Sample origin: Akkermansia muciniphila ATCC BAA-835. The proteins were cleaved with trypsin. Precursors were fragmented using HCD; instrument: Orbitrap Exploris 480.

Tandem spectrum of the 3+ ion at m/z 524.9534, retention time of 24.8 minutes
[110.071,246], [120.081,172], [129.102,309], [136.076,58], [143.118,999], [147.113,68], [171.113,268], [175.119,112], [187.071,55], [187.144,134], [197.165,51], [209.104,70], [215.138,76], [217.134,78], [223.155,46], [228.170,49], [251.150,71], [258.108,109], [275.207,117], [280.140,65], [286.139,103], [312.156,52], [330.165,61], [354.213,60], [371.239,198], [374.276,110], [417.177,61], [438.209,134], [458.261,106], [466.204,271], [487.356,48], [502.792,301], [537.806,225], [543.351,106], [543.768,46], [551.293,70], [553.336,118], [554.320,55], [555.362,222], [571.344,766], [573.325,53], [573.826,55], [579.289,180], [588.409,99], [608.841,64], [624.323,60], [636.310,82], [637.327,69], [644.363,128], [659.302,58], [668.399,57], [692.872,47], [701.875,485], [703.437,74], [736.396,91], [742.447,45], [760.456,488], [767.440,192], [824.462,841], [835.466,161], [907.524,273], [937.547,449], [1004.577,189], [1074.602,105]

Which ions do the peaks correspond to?
175.119 = y1 +R, 371.239 = y3 +PV, 555.362 = y5 +AL, 767.440 = y7 +PD, 824.462 = y8 +G, 937.547 = y9 +L, 1074.602 = y10 +H, 537.806 = y10^2, 573.325 = y11^2 +A, 608.841 = y12^2 +A, 644.363 = y13^2 +A, 701.875 = y14^2 +D, 171.113 = b2 +AV, 286.139 = b3 +D, 636.310 = b7, 354.213 = y3-NH3, 692.872 = y14-H2O^2, 143.118 = a2, 187.071 = int(DA), 209.104 = int(AH), 223.155 = int(HL-CO), 251.150 = int(HL), 258.108 = int(DAA), 280.140 = int(AAH), 110.071 = imm H, 573.826 = y11^2 13C

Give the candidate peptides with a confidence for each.
* AVDAAAHLGPDALPVR (very high, 99%)
Probably co-isolated: KIESLPFGDTIVKK, 3+, precursor 525.64. Ions: 147.113 = y1, 275.207 = y2, 374.276 = y3, 458.261 = b4, 487.356 = y4, 571.344 = b5, 588.409 = y5, 668.399 = b6, 703.437 = y6, 760.456 = y7, 907.524 = y8, 1004.577 = y9